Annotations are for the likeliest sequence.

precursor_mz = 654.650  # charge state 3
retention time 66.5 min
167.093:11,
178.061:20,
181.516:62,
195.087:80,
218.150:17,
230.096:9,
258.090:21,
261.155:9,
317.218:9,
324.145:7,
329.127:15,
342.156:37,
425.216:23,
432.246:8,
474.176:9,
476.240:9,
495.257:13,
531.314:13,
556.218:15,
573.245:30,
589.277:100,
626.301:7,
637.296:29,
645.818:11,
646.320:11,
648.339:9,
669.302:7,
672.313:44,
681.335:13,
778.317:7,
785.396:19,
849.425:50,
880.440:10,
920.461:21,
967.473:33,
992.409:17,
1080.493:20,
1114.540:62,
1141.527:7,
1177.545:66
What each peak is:
ion	m/z
internal-PC[Carbamidomethyl]-CO	230.096
internal-PC[Carbamidomethyl]	258.090
y3	261.155
internal-PC[Carbamidomethyl]A	329.127
y8^2	425.216
b5	474.176
y5	495.257
b6-NH3	556.218
b6	573.245
y11^2	589.277
y12^2	645.818
y12^2 iso1	646.320
b7	672.313
y6	681.335
b8	785.396
y8	849.425
y9	920.461
y10	1080.493
y11	1177.545
Sequence: NC[Carbamidomethyl]GAAVVLPC[Carbamidomethyl]APAWSFGGK, very strong, 99%
Share of listed intensity explained: 52%; Bond coverage: 10 of 18; Source protein: Uncharacterized protein (CHLRE_08g358561v5, A0A2K3DGA2); Organism: Chlamydomonas reinhardtii; Precursor neutral mass: 1960.928 Da; Residues the ladder does not order: N1-A5, P12-A13, S15-F16, G17-K19

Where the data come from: Species of origin: Chlamydomonas reinhardtii. The sample: strain: CC-4422 (dhc1b-3, mt+); genotype: dhc1b-3 temperature-sensitive dynein-2 heavy chain mutant; material: cilia; treatment: 34 °C for 10 hours, in situ DSSO cross-linking; medium: Tris-acetate-phosphate (TAP); extract: DSSO cross-linked peptides, size exclusion chromatography fraction; fraction: SEC C4. enzyme=trypsin. MS used: Orbitrap Eclipse.